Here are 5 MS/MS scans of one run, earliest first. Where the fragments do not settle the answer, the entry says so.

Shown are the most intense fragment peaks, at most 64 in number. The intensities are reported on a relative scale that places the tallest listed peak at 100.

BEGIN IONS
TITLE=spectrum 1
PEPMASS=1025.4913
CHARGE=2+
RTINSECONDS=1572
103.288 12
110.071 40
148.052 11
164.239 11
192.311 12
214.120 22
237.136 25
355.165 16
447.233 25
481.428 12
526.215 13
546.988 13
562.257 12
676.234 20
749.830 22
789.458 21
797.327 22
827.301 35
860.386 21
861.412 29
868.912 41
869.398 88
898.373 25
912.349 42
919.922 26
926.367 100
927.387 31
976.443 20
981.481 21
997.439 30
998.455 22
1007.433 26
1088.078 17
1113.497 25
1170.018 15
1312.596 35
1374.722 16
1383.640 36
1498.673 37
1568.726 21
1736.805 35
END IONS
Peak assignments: none
Possible sequences: unassigned

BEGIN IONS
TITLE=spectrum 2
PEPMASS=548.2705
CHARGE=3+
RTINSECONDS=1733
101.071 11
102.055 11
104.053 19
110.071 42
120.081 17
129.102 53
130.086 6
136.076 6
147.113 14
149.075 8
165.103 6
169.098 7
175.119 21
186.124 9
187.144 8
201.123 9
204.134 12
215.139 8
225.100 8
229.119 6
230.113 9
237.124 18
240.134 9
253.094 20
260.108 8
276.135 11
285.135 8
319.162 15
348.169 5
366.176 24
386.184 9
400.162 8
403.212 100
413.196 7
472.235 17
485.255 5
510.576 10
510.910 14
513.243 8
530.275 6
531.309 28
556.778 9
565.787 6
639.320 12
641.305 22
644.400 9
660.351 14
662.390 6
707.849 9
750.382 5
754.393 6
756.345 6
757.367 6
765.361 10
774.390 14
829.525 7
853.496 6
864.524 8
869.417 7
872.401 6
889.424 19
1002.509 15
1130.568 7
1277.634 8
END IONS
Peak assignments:
ion	m/z
y1 +R	175.119
y3 +PM	403.212
y4 +K	531.309
y5 +E	660.351
y6 +N	774.390
y7 +D	889.424
y8 +L	1002.509
y9 +Q	1130.568
y9++	565.787
y10 +F	1277.634
y10++	639.320
y11++ +H	707.849
y11+++	472.235
y12++ +D	765.361
y12+++	510.576
b2 +ID	229.119
b3 +H	366.176
b4 +F	513.243
b5 +Q	641.305
b6 +L	754.393
b7 +D	869.417
y3-NH3	386.184
y6-NH3	757.367
y7-NH3	872.401
y9-H2O++	556.778
b3-H2O	348.169
a2	201.123
a4	485.255
int DH-CO	225.100
int DH	253.094
int FQ	276.135
int HF	285.135
int DHF	400.162
int HFQ	413.196
imm. Q	101.071
imm. E	102.055
imm. M	104.053
imm. H	110.071
imm. F	120.081
y12+++ M+1	510.910
Possible sequences:
1. IDHFQLDNEKPMR [high, 99%]

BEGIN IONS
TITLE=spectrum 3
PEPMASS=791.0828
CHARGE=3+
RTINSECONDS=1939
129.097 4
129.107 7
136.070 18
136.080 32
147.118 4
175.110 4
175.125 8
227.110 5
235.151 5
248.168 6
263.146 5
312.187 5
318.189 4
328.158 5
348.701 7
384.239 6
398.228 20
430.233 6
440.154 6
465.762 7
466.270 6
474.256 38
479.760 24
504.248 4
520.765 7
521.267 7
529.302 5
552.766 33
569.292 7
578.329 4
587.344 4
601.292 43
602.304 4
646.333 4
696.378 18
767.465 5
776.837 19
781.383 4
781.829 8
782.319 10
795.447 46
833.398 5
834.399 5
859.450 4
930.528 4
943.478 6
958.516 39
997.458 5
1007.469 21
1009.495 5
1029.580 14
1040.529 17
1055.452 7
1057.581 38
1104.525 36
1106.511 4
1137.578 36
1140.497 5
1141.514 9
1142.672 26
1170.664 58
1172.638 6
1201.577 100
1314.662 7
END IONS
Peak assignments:
ion	m/z
y6	781.383
y8 +PE	1007.469
y9 +P	1104.525
y9++	552.766
y10 +P	1201.577
y10++	601.292
y11 +L	1314.662
b7	696.378
b8 +V	795.447
b8++	398.228
b9 +Y	958.516
b9++	479.760
b10 +V	1057.581
b11 +L	1170.664
y8-CH4SO	943.478
y9-CH4SO	1040.529
y9-CH4SO++	520.765
y10-CH4SO	1137.578
y10-CH4SO++	569.292
a10	1029.580
a11	1142.672
y9-CH4SO++ M+1	521.267
Possible sequences:
1. GSVRAPQVYVLPPPEEEM(ox)TKK [fairly high, 90%]

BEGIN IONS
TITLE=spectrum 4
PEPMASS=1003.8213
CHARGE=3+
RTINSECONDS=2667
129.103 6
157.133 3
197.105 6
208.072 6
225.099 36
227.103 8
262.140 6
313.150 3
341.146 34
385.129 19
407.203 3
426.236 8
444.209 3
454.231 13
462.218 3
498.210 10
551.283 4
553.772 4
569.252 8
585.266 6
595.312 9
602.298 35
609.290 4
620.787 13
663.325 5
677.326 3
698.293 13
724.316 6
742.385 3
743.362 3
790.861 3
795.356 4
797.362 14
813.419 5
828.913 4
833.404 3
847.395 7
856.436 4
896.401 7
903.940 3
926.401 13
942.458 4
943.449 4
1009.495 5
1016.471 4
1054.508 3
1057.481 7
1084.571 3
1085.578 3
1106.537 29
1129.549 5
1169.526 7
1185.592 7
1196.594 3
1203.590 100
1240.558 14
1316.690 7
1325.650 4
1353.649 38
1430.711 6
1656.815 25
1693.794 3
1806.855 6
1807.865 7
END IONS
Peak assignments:
ion	m/z
y2 +DK	262.140
y4 +AE	462.218
y5 +F	609.290
y6 +D	724.316
y7 +A	795.356
y8 +T	896.401
y9 +L	1009.495
y10 +P	1106.537
y10++	553.772
y11 +P	1203.590
y11++	602.298
y12 +L	1316.690
y13 +N	1430.711
y15 +PE	1656.815
y15++	828.913
b2 +SH	225.099
b3 +C(cam)	385.129
b4 +I	498.210
b5 +A	569.252
b6 +E	698.293
b7 +V	797.362
b8 +E	926.401
b9 +K	1054.508
b10 +D	1169.526
b10++	585.266
b11 +A	1240.558
b11++	620.787
b12 +I	1353.649
b12++	677.326
b15 +PEN	1693.794
b15++	847.395
b16 +L	1806.855
b16++	903.940
y1-H2O	129.103
y4-H2O	444.209
y11-H2O	1185.592
b17-H2O++	943.449
a2	197.105
a12	1325.650
int PE	227.103
int PEN	341.146
int IPEN	454.231
int PENLP	551.283
int PPLTAD	595.312
b16 M+1	1807.865
Possible sequences:
1. SHC(cam)IAEVEKDAIPENLPPLTADFAEDK [high, 99%]

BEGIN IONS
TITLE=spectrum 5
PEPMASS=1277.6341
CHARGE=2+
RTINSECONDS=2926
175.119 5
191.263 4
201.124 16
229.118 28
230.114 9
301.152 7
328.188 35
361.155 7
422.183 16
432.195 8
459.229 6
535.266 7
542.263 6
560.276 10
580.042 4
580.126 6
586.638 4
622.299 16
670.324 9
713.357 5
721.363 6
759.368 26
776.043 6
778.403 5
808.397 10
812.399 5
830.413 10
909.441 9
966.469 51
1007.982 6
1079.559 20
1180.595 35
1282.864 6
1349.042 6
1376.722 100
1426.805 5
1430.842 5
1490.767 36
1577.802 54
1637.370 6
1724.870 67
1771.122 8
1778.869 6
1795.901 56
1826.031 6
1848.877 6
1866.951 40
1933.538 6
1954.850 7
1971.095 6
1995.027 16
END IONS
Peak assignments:
ion	m/z
y1 +R	175.119
y3 +SC(cam)	422.183
y4 +I	535.266
y5 +S	622.299
y17	1795.901
y18 +A	1866.951
y19 +Q	1995.027
b2 +DI	229.118
b3 +V	328.188
b4 +M	459.229
b5 +T	560.276
b7 +QA	759.368
y17-NH3	1778.869
b5-H2O	542.263
b6-H2O	670.324
a2	201.124
int TQA	301.152
int MTQ	361.155
int MTQA	432.195
Possible sequences:
1. DIVMTQAVFSNPVTLGTSASISC(cam)R [fairly high, 90%]

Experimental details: The biological source of the sample is Rattus norvegicus. Protein cleavage by trypsin. Recorded on LTQ Orbitrap Elite.